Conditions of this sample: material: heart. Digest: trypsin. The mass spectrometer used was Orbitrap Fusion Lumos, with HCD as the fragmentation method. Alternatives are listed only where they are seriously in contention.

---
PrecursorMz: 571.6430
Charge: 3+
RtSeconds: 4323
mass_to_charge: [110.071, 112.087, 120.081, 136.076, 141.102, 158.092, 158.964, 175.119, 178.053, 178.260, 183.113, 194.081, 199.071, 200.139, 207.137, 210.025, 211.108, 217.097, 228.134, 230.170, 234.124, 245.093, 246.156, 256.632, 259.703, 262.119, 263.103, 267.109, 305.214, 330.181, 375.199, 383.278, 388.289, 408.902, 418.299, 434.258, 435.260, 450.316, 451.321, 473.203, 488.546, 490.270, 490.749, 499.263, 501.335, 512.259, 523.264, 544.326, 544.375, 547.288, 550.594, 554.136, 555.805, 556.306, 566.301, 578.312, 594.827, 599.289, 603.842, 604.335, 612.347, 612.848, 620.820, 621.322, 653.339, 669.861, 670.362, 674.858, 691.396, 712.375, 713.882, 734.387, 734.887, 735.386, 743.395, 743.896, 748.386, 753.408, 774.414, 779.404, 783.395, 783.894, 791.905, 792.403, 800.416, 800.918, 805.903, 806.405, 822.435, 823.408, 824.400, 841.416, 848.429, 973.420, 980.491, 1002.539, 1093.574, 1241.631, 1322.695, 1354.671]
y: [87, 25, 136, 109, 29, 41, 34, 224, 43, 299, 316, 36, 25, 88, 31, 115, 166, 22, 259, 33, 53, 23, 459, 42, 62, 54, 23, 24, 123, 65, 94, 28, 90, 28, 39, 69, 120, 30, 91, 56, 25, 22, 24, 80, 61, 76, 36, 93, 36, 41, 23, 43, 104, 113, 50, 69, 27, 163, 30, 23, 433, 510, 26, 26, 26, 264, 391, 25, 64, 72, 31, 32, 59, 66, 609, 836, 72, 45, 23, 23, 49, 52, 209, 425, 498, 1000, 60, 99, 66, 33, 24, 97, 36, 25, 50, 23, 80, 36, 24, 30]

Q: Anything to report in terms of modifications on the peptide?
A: No, none.

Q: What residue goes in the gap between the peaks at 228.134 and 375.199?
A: The spacing of 147.065 matches phenylalanine (F), whose residue mass is 147.068.

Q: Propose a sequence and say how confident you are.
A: LNFDLLRELSHEAR
Assignment confidence: 99%
Also possible: none

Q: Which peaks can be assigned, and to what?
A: {"y1": 175.119, "y2": 246.156, "y4": 512.259, "y4++": 256.632, "y5": 599.289, "y6": 712.375, "y7": 841.416, "y8++": 499.263, "y9++": 555.805, "y10++": 612.347, "y12++": 743.395, "y13++": 800.416, "b2": 228.134, "b3": 375.199, "b11++": 669.861, "b12++": 734.387, "y1-NH3": 158.092, "y7-H2O": 823.408, "y8-NH3": 980.491, "y8-NH3++": 490.749, "y9-NH3": 1093.574, "y9-NH3++": 547.288, "y12-NH3++": 734.887, "y13-NH3++": 791.905, "b2-NH3": 211.108, "b4-NH3": 473.203, "a2": 200.139, "int. NF-CO": 234.124, "int. NF": 262.119, "int. FD": 263.103, "int. HE": 267.109, "int. LLR": 383.278, "immonium H": 110.071, "immonium R-NH3": 112.087, "immonium F": 120.081, "y9++ iso1": 556.306, "y10++ iso1": 612.848, "b11++ iso1": 670.362, "y12-NH3++ iso1": 735.386, "y12++ iso1": 743.896}

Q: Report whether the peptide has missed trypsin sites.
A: 1, on the C-terminal side of R7.

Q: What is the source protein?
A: Myosin-binding protein C, cardiac-type (Mybpc3, O70468), residues 817 to 830.

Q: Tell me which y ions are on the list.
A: y1, y2, y4, y5, y6, y7, y8, y9, y10, y12 and y13.